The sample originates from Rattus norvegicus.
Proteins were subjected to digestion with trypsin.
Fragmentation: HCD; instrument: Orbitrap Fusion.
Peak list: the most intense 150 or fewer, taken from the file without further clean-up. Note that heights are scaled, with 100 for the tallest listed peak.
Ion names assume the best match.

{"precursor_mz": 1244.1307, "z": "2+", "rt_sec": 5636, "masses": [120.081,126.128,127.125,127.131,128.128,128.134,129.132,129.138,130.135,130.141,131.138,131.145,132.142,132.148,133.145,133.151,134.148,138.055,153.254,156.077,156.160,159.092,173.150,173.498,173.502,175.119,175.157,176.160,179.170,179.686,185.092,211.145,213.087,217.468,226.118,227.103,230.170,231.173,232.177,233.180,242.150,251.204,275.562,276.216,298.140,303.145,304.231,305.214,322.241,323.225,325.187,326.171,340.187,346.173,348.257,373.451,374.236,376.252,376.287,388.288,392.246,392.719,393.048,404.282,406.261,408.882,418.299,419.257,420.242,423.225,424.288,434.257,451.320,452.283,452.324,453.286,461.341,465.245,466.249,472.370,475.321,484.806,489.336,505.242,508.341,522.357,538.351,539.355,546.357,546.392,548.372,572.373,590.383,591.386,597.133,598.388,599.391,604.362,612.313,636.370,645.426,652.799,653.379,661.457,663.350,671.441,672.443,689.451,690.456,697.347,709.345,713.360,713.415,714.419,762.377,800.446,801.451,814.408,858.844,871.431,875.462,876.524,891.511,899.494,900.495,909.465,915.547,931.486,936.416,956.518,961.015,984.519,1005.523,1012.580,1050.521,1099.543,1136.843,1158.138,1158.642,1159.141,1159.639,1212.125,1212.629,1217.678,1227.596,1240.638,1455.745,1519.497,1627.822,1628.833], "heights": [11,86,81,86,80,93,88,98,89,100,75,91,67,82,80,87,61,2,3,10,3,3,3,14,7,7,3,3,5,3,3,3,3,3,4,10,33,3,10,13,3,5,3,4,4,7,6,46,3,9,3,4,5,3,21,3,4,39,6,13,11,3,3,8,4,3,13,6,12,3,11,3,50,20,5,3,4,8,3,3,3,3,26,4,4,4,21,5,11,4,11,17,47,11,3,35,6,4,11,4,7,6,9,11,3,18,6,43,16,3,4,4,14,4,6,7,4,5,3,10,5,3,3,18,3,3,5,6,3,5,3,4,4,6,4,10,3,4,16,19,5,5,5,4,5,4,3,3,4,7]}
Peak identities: 451.320 -> y(1) | 598.388 -> y(2) | 713.415 -> y(3) | 899.494 -> y(4) | 1012.580 -> y(5) | 452.283 -> b(1) | 612.313 -> b(2) | 713.360 -> b(3) | 814.408 -> b(4) | 871.431 -> b(5) | 984.519 -> b(6) | 1099.543 -> b(7) | 1227.596 -> b(9) | 424.288 -> a(1) | 956.518 -> a(6) | 1212.125 -> precursor-CH4SO^2+ | 120.081 -> immonium F | 159.092 -> immonium W | 305.214 -> tag ion | 126.128 -> tag reporter | 127.125 -> tag reporter | 127.131 -> tag reporter | 128.128 -> tag reporter | 128.134 -> tag reporter | 129.132 -> tag reporter | 129.138 -> tag reporter | 130.135 -> tag reporter | 130.141 -> tag reporter | 131.138 -> tag reporter | 131.145 -> tag reporter | 132.142 -> tag reporter | 132.148 -> tag reporter | 133.145 -> tag reporter | 133.151 -> tag reporter | 134.148 -> tag reporter | 452.324 -> y(1) M+1 | 453.286 -> b(1) M+1 | 599.391 -> y(2) M+1 | 714.419 -> y(3) M+1 | 900.495 -> y(4) M+1 | 1212.629 -> precursor-CH4SO^2+ M+1
Top hit: (tmtpro)-FC(cam)TTGIDGAM(ox)TIWDFK(tmtpro) (0.99)
Formula: C100[13C]14H173N21[15N]4O32S2; Calculated monoisotopic mass: 2486.2471 Da; Matched intensity: 67%; Bonds covered: 13 of 15; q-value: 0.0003; From protein: Actin-related protein 2/3 complex subunit 1A (Arpc1a, Q99PD4); Protein positions: 343-358; Observed mass: 2486.247 Da; Order taken from the database: G8-A9, M10-T11